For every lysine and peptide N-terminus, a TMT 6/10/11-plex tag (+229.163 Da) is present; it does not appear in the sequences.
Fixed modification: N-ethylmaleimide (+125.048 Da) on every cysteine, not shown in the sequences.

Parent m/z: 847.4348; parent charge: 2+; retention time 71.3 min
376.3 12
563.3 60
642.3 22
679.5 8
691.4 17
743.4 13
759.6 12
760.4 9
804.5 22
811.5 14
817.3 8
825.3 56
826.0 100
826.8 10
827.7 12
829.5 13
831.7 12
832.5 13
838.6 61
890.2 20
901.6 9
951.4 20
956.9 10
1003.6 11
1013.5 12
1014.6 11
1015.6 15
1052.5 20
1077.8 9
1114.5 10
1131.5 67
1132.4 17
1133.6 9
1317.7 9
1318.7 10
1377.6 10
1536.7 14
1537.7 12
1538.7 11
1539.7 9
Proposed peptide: SMDQLFTPSWPR
Match confidence: secure, 99%
Theoretical neutral mass: 1692.8497 Da
Precursor neutral mass: 1692.855 Da
Ions assigned: 563.3 is b3 | 642.3 is y5 | 691.4 is b4 | 743.4 is y6 | 804.5 is b5 | 838.6 is precursor-H2O++ | 890.2 is y7 | 951.4 is b6 | 1003.6 is y8 | 1052.5 is b7 | 1114.5 is y9-NH3 | 1131.5 is y9 | 1132.4 is y9 iso1 | 1377.6 is y11

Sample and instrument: The analysed material came from Mus musculus. Protein cleavage by trypsin. Data were collected with CID fragmentation on LTQ Orbitrap Velos. Fragment masses are of low resolution, good to about 0.5 m/z.